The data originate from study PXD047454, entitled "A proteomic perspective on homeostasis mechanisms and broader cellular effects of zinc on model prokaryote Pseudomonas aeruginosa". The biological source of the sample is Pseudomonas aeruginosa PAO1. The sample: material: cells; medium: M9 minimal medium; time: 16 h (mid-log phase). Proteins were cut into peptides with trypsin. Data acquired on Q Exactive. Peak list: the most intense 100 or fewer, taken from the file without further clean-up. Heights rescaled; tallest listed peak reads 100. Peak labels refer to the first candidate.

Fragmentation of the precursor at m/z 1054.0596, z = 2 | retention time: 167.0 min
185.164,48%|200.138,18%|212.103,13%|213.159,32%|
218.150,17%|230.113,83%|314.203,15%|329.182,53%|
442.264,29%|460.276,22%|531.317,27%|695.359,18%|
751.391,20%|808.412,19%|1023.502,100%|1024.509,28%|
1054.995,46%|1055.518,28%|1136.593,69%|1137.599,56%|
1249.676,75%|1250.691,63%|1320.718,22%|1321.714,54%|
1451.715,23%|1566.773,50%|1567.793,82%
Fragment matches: a_2 (185.16), y_2-H2O (200.14), internal TQ-H2O (212.10), b_2 (213.16), y_2 (218.15), internal TQ (230.11), b_3 (314.20), y_3-H2O (329.18), b_4 (442.26), y_4 (460.28), y_5 (531.32), y_7 (808.41), y_9 (1023.50), y_9 iso1 (1024.51), y_10 (1136.59), y_10 iso1 (1137.60), y_11 (1249.68), y_12 (1320.72), y_14 (1566.77)
Top hit: VLTQVDMALINTNYALEAK
Estimated confidence: 0.99
Elemental formula: C93H155N23O30S | Monoisotopic mass: 2106.1031 Da | Error: +0.7 ppm | Share of listed intensity explained: 70% | Backbone bonds with an ion: 12 of 18 | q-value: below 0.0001 | Protein's organism: Pseudomonas aeruginosa | Neutral mass: 2106.105 Da | Stretches of unproven order: V1-L2, D6-M7, N11-T12, N13-Y14, L16-E17, A18-K19